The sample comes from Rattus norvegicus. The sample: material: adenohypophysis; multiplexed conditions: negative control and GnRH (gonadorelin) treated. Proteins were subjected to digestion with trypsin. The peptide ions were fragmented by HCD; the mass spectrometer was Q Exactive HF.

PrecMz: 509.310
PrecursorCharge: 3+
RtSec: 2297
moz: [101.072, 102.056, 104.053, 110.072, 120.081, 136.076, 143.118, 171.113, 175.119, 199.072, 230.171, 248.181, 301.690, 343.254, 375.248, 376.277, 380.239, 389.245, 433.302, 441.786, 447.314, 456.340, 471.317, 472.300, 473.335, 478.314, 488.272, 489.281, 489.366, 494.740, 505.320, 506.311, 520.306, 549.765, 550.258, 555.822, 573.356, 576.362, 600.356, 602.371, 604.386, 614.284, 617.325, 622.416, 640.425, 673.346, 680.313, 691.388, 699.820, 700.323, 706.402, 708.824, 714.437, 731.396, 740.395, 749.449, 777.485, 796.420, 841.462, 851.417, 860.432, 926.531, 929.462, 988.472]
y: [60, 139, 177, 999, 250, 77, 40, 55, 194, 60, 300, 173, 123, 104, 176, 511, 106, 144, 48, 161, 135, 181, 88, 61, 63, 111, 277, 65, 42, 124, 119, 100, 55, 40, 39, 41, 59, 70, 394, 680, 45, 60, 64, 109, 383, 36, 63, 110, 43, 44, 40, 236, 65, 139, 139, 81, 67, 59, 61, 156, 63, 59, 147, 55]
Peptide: [TMT6plex]-IIPSHFPEK[TMT6plex]
P(correct): 0.99
Elemental formula: C67[13C]8H118N14[15N]2O17; Theoretical neutral mass: 1524.9070 Da; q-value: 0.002; Neutral mass: 1524.908 Da; Order not fixed by the main ion series: P3-S4
Fragment assignments: 376.277 -> y1; 505.320 -> y2; 602.371 -> y3; 301.690 -> y3++; 343.254 -> b1; 456.340 -> b2; 640.425 -> b4; 777.485 -> b5; 389.245 -> b5++; 622.416 -> b4-H2O; 380.239 -> b5-H2O++; 102.056 -> immonium E; 110.072 -> immonium H; 120.081 -> immonium F; 230.171 -> intact tag